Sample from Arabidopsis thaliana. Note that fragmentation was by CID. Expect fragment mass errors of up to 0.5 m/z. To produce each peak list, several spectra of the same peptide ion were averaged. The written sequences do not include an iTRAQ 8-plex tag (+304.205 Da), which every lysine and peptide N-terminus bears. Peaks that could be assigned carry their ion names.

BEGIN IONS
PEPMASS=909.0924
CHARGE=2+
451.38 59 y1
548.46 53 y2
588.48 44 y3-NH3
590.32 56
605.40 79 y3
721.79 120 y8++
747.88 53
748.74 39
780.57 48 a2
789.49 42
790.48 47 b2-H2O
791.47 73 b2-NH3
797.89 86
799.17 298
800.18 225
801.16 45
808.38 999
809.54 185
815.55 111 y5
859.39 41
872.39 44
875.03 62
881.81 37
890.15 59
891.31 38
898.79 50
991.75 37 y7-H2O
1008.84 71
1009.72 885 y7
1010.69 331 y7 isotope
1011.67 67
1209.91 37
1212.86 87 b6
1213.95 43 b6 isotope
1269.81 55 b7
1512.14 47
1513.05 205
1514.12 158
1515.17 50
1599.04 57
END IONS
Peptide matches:
* AKPPPIGPK (prob. 0.99)
Share of listed intensity explained: 40%
Bonds covered: 6 of 8
Species: Arabidopsis thaliana